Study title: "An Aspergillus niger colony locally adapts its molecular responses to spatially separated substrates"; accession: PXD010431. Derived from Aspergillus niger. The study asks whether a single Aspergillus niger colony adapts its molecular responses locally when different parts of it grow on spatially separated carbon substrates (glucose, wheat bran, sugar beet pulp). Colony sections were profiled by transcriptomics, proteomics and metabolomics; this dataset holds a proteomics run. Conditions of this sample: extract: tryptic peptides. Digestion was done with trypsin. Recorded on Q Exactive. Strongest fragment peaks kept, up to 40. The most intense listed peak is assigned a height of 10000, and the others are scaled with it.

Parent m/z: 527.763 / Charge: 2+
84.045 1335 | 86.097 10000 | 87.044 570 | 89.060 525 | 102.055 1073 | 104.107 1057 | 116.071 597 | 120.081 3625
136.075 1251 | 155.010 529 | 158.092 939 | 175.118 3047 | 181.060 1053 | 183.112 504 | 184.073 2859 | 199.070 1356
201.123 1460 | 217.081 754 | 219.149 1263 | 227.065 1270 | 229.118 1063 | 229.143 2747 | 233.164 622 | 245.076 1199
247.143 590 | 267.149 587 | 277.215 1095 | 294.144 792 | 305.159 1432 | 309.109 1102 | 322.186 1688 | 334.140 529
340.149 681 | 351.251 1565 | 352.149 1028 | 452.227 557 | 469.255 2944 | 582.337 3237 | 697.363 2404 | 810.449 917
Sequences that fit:
1. EDLDLFFR (firm, 99%)
Chemical formula: C49H71N11O15 | Calculated mass: 1053.5131 Da | Matched intensity: 64% | Backbone bonds with an ion: 6 of 7 | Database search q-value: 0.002 | Neutral mass: 1053.511 Da | Stretches of unproven order: E1-D2
Assigned peaks:
84.045,imm. E-H2O
86.097,imm. L/I
102.055,a1+
120.081,imm. F
158.092,y1-NH3+
175.118,y1+
201.123,internal DL-CO
217.081,a2+
227.065,b2-H2O+
229.118,internal DL
245.076,b2+
305.159,y2-NH3+
322.186,y2+
340.149,b3-H2O+
452.227,y3-NH3+
469.255,y3+
582.337,y4+
697.363,y5+
810.449,y6+